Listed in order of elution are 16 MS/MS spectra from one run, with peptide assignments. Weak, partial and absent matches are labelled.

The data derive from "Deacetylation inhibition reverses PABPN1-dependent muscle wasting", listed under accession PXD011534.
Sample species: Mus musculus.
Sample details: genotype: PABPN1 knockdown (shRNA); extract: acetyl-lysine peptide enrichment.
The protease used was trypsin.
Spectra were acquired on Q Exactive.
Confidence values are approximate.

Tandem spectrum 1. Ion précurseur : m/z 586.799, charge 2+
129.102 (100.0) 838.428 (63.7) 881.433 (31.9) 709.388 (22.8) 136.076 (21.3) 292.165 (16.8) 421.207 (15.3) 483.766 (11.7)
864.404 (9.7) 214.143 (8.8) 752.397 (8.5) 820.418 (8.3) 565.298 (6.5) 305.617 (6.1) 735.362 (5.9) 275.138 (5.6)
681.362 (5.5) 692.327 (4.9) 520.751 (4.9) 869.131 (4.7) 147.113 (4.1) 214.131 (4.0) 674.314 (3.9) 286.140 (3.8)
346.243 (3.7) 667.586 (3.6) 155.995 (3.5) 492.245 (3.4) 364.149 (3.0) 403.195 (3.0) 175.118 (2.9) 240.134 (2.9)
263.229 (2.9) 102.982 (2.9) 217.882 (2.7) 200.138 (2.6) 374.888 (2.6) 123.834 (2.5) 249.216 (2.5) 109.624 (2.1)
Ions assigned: 147.113: y1, 346.243: y3, 752.397: y6, 881.433: y7, 292.165: b2, 421.207: b3, 129.102: y1-H2O, 200.138: y2-H2O, 735.362: y6-NH3, 864.404: y7-NH3, 275.138: b2-NH3, 403.195: b3-H2O, 492.245: int YEKA, 136.076: Imm-Y
Proposed peptide: YKENYEKAK
Posterior probability: 0.55
Runners-up: YKEAYEK[Carbamyl]AK, 0.10

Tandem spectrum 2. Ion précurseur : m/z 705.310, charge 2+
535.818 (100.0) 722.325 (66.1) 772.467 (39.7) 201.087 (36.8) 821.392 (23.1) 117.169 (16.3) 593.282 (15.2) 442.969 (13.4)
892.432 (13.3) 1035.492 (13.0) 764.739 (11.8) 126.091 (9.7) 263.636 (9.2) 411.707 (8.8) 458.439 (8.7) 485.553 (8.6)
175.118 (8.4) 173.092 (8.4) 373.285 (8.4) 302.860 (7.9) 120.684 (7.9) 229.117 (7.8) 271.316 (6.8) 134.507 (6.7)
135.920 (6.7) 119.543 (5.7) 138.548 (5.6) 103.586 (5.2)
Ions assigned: 175.118: y1, 593.282: y4, 722.325: y5, 821.392: y6, 892.432: y7, 201.087: b2, 173.092: a2
Proposed peptide: AEMDAAVESC[Carbamidomethyl]K[Carbamyl]R
Posterior probability: 0.90

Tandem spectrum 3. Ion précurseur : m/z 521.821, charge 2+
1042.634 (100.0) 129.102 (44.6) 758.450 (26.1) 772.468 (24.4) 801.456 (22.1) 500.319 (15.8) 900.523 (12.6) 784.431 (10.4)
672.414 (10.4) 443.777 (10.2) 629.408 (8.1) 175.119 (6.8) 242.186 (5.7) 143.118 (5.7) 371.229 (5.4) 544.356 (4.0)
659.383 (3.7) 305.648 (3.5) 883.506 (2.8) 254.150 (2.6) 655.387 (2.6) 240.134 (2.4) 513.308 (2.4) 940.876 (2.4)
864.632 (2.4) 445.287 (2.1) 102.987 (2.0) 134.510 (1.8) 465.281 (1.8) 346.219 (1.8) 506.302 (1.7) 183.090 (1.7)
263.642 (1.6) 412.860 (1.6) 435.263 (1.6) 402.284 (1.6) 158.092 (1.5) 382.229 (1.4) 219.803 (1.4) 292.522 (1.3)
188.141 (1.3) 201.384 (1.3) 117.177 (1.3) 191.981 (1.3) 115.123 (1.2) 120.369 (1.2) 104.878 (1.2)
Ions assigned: 175.119: y1, 346.219: y2, 445.287: y3, 544.356: y4, 672.414: y5, 801.456: y6, 465.281: y7++, 242.186: b2, 371.229: b3, 158.092: y1-NH3, 655.387: y5-NH3, 784.431: y6-NH3, 513.308: p-NH3++, 1042.634: p
Proposed peptide: LKEQVVK[Carbamyl]R
Posterior probability: 0.90

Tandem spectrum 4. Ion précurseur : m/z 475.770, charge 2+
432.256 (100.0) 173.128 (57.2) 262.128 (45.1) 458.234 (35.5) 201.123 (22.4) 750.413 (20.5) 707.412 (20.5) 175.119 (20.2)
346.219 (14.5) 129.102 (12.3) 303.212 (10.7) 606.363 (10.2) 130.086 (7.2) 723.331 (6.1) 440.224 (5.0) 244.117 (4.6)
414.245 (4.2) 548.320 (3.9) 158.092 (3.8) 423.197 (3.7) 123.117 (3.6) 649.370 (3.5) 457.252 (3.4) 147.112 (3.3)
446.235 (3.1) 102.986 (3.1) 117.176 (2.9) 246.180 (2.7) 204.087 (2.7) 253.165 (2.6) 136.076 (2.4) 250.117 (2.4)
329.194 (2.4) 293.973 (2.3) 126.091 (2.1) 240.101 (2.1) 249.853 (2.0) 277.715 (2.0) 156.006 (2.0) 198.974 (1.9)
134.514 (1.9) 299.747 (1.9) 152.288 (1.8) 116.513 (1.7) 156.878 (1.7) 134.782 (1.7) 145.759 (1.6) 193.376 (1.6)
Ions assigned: 147.112: y1, 246.180: y2, 548.320: y4, 649.370: y5, 750.413: y6, 432.256: y7++, 201.123: b2, 129.102: y1-H2O, 130.086: y1-NH3, 173.128: a2
Proposed peptide: SLTTMK[Carbamyl]VK
Posterior probability: 0.85

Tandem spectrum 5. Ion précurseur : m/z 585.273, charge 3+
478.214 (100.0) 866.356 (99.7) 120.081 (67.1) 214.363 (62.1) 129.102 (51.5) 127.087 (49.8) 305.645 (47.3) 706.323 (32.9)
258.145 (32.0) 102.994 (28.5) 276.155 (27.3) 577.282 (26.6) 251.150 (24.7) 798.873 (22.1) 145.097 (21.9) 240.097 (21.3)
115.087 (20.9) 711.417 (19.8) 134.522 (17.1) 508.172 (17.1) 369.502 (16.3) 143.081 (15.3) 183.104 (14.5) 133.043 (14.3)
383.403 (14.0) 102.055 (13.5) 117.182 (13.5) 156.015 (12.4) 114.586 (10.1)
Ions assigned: 276.155: y2, 478.214: y4, 577.282: y5, 706.323: y6, 866.356: y7, 143.081: b2, 129.102: y1-H2O, 258.145: y2-H2O, 115.087: a2, 102.055: Imm-E, 120.081: Imm-F, 133.043: Imm-C(cam)
Proposed peptide: AAEQAVFK[Acetyl]C[Carbamidomethyl]EVSDEK picked at isotope +1
Posterior probability: 0.90

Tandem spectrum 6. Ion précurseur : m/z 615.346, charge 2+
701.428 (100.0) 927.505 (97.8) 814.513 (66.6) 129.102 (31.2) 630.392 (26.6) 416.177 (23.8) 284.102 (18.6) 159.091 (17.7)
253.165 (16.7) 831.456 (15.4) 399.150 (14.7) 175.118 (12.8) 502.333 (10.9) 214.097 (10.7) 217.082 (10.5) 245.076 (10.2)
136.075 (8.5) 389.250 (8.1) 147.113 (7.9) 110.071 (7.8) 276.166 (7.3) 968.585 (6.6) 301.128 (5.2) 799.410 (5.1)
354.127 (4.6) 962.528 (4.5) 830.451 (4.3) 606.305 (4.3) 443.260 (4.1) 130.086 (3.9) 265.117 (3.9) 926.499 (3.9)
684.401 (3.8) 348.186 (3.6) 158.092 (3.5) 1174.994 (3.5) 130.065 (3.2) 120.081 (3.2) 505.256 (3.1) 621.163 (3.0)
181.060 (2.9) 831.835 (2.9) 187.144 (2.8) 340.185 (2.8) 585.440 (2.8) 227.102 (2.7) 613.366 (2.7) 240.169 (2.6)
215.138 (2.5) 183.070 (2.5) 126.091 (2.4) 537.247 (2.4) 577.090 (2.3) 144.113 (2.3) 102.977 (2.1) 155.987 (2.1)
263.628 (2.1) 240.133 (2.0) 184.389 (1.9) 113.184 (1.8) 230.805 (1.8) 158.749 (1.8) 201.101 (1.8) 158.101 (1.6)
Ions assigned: 175.118: y1, 276.166: y2, 389.250: y3, 502.333: y4, 630.392: y5, 701.428: y6, 814.513: y7, 245.076: b2, 158.092: y1-NH3, 613.366: y5-NH3, 684.401: y6-NH3, 217.082: a2, 187.144: int IT-CO, 215.138: int IT, 126.091: Imm-K(ac)-NH3
Proposed peptide: DEK[Acetyl]LAQLITR picked at isotope +1
Posterior probability: 0.50
Runners-up: DEK[Acetyl]LAQIITR picked at isotope +1, 0.50

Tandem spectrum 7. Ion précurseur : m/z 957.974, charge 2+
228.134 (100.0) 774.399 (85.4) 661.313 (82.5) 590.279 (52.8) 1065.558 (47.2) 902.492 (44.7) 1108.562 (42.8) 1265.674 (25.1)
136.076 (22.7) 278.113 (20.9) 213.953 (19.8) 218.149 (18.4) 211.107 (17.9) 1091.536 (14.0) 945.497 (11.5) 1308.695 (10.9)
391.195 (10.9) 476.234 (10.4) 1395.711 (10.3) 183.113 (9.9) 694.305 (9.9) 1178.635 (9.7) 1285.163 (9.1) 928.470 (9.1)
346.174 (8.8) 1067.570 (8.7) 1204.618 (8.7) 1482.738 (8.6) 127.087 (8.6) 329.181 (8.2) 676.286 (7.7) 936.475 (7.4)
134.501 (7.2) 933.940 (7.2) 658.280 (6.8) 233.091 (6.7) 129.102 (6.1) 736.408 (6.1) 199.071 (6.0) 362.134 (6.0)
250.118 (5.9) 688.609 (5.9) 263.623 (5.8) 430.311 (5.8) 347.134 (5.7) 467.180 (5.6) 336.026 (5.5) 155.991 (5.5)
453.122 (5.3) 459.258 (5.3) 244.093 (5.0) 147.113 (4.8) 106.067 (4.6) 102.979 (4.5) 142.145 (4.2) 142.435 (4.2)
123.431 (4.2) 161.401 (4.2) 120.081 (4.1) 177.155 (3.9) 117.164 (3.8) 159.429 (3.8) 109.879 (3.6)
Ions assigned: 147.113: y1, 218.149: y2, 476.234: y4, 590.279: y5, 661.313: y6, 774.399: y7, 945.497: y8, 1108.562: y9, 228.134: b2, 391.195: b3, 694.305: b6, 129.102: y1-H2O, 329.181: y3-H2O, 928.470: y8-NH3, 1091.536: y9-NH3, 1204.618: y10-NH3, 211.107: b2-NH3, 676.286: b6-H2O, 244.093: int NE, 250.118: int NY-CO, 278.113: int NY, 467.180: int YSES, 136.076: Imm-Y
Proposed peptide: INYSESLYK[Carbamyl]LANEEAK
Posterior probability: 0.90

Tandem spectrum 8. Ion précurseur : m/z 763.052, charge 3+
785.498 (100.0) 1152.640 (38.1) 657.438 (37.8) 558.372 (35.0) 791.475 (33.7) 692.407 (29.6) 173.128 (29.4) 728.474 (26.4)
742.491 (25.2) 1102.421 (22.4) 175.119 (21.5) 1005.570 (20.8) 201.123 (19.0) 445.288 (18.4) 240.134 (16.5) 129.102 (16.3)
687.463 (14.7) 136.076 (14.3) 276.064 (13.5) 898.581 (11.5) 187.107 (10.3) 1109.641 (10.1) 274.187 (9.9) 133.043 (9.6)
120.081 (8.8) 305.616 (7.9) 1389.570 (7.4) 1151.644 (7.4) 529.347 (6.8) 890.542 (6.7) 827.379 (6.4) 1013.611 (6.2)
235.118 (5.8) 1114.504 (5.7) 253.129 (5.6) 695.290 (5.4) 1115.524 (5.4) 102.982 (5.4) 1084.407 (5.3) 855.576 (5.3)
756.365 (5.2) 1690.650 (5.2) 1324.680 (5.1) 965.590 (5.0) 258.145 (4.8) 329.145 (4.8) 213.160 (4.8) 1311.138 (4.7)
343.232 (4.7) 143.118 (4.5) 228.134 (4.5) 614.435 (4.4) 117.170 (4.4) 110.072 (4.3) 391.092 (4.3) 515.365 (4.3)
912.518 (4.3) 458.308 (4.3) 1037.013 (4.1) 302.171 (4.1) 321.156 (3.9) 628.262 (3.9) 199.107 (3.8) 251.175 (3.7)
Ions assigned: 175.119: y1, 274.187: y2, 445.288: y3, 558.372: y4, 657.438: y5, 728.474: y6, 785.498: y7, 898.581: y8, 1013.611: y9, 756.365: b7, 1114.504: b11, 1389.570: b13, 695.290: b13++, 228.134: int GAV, 391.092: int DC[Carbamidomethyl]D, 110.072: Imm-H, 133.043: Imm-C(cam), 136.076: Imm-Y
Proposed peptide: STVPHAYATADC[Carbamidomethyl]DLGAVLK[Carbamyl]VR
Posterior probability: 0.90

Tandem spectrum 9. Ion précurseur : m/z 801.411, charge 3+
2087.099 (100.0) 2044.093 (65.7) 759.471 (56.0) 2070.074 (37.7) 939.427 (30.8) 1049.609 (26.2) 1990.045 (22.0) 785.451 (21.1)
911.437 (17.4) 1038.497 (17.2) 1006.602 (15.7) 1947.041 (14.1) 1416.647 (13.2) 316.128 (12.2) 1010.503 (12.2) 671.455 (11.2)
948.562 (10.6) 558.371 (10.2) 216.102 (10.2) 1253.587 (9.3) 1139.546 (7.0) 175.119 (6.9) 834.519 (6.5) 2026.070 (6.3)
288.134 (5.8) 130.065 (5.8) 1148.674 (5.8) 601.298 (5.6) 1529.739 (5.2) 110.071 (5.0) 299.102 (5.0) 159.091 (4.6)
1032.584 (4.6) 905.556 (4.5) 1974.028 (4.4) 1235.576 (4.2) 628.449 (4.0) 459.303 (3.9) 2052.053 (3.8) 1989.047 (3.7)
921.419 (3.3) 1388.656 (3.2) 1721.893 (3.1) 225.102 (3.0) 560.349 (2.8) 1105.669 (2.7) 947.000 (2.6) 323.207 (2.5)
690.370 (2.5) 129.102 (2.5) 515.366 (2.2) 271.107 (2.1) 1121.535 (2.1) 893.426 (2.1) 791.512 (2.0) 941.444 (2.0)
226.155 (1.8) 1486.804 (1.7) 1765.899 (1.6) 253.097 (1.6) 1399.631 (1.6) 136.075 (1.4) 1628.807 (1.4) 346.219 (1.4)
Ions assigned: no ion series assigned
Proposed peptide: no reliable match

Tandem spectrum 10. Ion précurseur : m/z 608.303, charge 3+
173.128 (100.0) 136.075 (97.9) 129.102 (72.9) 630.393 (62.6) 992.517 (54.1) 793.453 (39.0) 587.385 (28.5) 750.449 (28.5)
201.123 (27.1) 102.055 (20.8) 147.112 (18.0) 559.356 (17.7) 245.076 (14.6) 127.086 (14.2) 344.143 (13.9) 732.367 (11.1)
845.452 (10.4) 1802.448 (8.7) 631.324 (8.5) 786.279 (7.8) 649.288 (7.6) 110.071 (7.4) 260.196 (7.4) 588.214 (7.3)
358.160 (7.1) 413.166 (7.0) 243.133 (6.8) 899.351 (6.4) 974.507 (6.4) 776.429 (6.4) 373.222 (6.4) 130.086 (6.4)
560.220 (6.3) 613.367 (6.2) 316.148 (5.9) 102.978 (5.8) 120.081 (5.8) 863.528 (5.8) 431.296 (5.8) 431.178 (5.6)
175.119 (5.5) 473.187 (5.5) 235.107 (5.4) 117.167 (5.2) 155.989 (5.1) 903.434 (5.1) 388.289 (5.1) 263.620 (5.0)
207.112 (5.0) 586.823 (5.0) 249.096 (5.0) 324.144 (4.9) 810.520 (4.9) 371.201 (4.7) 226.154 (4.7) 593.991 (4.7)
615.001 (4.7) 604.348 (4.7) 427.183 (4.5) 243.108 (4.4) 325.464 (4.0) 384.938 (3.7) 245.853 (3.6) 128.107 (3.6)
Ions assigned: 147.112: y1, 260.196: y2, 431.296: y3, 559.356: y4, 630.393: y5, 793.453: y6, 201.123: b2, 316.148: b3, 431.178: b4, 129.102: y1-H2O, 130.086: y1-NH3, 613.367: y5-NH3, 776.429: y6-NH3, 631.324: y10-H2O++, 413.166: b4-H2O, 899.351: b8-H2O, 173.128: a2, 207.112: int YA-CO, 235.107: int YA, 243.133: int LE, 245.076: int ED, 344.143: int IDD, 358.160: int DLE, 371.201: int AQK[Carbamyl], 473.187: int DDLE, 102.055: Imm-E, 136.075: Imm-Y
Proposed peptide: SIDDLEDELYAQK[Carbamyl]LK
Posterior probability: 0.90

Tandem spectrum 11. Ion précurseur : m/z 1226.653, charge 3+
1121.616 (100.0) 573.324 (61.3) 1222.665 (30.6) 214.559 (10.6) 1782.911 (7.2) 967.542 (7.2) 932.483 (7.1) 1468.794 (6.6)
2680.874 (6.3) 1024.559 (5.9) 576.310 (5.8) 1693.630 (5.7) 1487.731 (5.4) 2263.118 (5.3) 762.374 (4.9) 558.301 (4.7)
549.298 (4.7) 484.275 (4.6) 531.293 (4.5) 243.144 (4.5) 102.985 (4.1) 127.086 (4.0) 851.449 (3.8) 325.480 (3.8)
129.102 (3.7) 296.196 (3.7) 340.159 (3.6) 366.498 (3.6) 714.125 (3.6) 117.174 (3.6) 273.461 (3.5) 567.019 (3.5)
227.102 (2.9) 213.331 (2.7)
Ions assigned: 573.324: y5, 967.542: y9, 484.275: y9++, 1024.559: y10, 1121.616: y11, 1222.665: y12, 1468.794: y14, 576.310: b5, 932.483: b9, 1487.731: b14, 1782.911: b17, 129.102: y1-H2O, 558.301: b5-H2O, 227.102: int EP, 243.144: int NK, 296.196: int PVV, 549.298: int PGPPSI
Proposed peptide: AVNKYGIGEPLESEPVVAK[Acetyl]NAFVTPGPPSIPEVTK picked at isotope +1
Posterior probability: 0.85

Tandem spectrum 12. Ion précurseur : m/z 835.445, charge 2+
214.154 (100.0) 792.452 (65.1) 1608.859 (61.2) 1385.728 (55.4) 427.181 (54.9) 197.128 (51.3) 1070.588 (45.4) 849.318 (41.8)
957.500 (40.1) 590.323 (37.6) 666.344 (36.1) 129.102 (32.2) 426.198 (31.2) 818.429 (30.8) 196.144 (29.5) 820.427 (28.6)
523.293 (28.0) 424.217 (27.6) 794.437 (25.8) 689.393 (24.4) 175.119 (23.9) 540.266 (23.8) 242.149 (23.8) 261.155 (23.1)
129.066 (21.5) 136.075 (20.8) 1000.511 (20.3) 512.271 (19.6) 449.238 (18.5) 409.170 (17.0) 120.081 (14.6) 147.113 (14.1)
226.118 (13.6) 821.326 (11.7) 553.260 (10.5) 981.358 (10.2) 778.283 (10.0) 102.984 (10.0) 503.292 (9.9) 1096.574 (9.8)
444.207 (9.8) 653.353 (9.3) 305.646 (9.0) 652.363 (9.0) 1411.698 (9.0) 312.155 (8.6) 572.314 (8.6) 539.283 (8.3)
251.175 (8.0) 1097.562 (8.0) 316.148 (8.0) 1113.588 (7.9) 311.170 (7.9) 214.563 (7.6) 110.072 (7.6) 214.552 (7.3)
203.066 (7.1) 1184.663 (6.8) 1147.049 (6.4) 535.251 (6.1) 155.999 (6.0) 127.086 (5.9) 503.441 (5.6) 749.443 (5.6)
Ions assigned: 147.113: y1, 261.155: y2, 424.217: y3, 553.260: y4, 666.344: y5, 242.149: b2, 444.207: b4, 129.102: y1-H2O, 535.251: y4-H2O, 311.170: b3-H2O, 312.155: b3-NH3, 426.198: b4-H2O, 427.181: b4-NH3, 539.283: b5-H2O, 540.266: b5-NH3, 652.363: b6-H2O, 653.353: b6-NH3, 214.154: a2, 316.148: int ISD, 136.075: Imm-Y
Proposed peptide: QISDILYK[Acetyl]LEYNK picked at isotope +1
Posterior probability: 0.99

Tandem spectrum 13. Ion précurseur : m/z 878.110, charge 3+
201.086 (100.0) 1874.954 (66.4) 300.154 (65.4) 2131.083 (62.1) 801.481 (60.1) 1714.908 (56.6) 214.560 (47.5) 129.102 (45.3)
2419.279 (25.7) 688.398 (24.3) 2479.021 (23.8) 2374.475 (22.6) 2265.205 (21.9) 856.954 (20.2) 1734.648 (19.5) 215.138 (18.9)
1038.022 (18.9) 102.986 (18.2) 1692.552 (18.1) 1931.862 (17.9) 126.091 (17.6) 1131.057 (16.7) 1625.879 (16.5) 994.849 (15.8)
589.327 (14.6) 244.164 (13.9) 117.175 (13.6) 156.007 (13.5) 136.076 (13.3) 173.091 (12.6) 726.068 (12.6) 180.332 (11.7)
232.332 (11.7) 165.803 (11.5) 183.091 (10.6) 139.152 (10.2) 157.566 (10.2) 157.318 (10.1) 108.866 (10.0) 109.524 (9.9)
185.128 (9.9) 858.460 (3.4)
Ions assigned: 589.327: y5, 688.398: y6, 801.481: y7, 1714.908: y15, 1874.954: y16, 1131.057: y19++, 201.086: b2, 300.154: b3, 129.102: y1-H2O, 173.091: a2, 126.091: Imm-K(ac)-NH3
Proposed peptide: AEVAESK[Acetyl]C[Carbamidomethyl]GDLEEELKIVTNNLK picked at isotope +1
Posterior probability: 0.90

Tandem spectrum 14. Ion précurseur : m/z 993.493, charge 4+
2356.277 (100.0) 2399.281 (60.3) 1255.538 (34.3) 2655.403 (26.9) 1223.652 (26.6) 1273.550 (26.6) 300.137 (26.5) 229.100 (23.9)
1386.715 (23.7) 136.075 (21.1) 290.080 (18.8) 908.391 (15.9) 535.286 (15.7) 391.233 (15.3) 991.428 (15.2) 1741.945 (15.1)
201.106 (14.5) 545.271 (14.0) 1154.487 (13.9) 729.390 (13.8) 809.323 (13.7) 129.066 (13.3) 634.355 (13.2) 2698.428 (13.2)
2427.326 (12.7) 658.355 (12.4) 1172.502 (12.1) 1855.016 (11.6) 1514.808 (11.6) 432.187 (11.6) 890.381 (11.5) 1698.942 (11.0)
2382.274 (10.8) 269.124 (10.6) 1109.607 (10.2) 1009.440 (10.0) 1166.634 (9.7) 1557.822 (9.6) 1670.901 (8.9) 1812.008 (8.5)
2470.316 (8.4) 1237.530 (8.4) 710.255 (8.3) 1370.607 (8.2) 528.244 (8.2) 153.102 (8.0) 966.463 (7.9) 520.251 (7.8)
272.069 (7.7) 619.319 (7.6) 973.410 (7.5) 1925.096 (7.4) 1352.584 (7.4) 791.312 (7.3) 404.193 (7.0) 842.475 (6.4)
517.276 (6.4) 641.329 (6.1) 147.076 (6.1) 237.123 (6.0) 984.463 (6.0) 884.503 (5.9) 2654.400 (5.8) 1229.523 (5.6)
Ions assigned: 391.233: y3, 535.286: y5, 634.355: y6, 884.503: y8, 1109.607: y10, 1166.634: y11, 1223.652: y12, 1386.715: y13, 1557.822: y14, 1670.901: y15, 1741.945: y16, 1855.016: y17, 2399.281: y22, 2470.316: y23, 2698.428: y25, 290.080: b2, 710.255: b6, 809.323: b7, 908.391: b8, 1009.440: b9, 1172.502: b10, 1273.550: b11, 1370.607: b12, 517.276: y5-H2O, 2382.274: y22-NH3, 272.069: b2-H2O, 791.312: b7-H2O, 890.381: b8-H2O, 991.428: b9-H2O, 1154.487: b10-H2O, 1255.538: b11-H2O, 1352.584: b12-H2O, 201.106: int PM-CO, 229.100: int PM, 269.124: int PGN, 300.137: int PMA, 432.187: int PGNY, 520.251: int PEGHV, 545.271: int PGNYL, 619.319: int PEGHVV, 658.355: int PGNYLI, 136.075: Imm-Y
Proposed peptide: EC[Carbamidomethyl]PEGHVVTYTPMAPGNYLIAIK[Carbamyl]YGGPQHIVGSPFK
Posterior probability: 0.85

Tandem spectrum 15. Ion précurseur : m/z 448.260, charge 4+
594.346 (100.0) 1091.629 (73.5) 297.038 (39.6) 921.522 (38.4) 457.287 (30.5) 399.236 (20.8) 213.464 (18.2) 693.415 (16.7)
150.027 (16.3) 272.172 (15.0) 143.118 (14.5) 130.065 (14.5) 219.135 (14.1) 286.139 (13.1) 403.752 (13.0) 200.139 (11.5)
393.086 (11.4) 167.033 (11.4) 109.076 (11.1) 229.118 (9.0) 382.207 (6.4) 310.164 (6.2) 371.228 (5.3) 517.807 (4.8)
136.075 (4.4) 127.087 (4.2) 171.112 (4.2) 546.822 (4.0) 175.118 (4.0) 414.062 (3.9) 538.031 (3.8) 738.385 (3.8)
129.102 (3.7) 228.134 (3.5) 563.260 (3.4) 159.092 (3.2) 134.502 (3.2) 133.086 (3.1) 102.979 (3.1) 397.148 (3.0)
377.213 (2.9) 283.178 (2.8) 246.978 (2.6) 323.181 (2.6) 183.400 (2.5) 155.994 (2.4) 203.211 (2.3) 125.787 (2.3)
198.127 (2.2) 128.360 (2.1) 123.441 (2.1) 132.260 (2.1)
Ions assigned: 175.118: y1, 272.172: y2, 457.287: y4, 594.346: y5, 693.415: y6, 403.752: y7++, 921.522: y8, 517.807: y9++, 1091.629: y10, 229.118: b2, 738.385: b6-NH3, 371.228: a3, 171.112: int IG, 283.178: int GKP, 286.139: int GLD, 323.181: int HGK, 143.118: Imm-K(ac), 159.092: Imm-W
Proposed peptide: N[Deamidated]LK[Acetyl]WIGLDLVHGKPR picked at isotope +1
Posterior probability: 0.55
Runners-up: NLK[Acetyl]WIGLDLVHGKPR picked at isotope +2, 0.35

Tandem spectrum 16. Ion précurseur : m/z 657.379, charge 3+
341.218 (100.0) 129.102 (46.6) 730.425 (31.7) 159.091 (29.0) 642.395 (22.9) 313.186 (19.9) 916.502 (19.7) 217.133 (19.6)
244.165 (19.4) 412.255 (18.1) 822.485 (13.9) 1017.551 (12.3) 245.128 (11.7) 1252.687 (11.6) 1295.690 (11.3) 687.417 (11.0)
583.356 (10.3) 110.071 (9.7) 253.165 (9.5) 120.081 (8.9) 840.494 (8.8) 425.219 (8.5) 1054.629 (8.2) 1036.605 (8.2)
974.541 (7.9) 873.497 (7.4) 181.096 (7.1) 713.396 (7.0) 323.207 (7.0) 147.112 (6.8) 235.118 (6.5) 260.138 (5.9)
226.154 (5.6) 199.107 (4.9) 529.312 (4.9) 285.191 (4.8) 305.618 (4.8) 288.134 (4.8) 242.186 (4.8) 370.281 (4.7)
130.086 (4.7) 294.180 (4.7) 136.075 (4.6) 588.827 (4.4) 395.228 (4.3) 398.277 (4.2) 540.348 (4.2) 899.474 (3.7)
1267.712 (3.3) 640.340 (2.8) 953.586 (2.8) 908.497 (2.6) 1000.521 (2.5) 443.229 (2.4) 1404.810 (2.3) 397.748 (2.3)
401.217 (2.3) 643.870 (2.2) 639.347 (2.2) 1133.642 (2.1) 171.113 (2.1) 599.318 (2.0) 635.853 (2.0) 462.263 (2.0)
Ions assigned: 147.112: y1, 244.165: y2, 341.218: y3, 171.113: y3++, 412.255: y4, 583.356: y5, 730.425: y6, 916.502: y7, 1017.551: y8, 242.186: b2, 398.277: b4, 642.395: b6, 840.494: b8, 953.586: b9, 1054.629: b10, 129.102: y1-H2O, 130.086: y1-NH3, 226.154: y2-H2O, 323.207: y3-H2O, 395.228: y4-NH3, 713.396: y6-NH3, 899.474: y7-NH3, 1000.521: y8-NH3, 313.186: b6-NH3++, 822.485: b8-H2O, 370.281: a4, 181.096: int PT-H2O, 199.107: int PT, 217.133: int PF-CO, 245.128: int PF, 260.138: int TW-CO, 285.191: int KGV, 288.134: int TW, 401.217: int LTW, 443.229: int PFPT, 599.318: int PTLTW, 120.081: Imm-F, 159.091: Imm-W
Proposed peptide: IKGVPFPTLTWFK[Carbamyl]APPK
Posterior probability: 0.90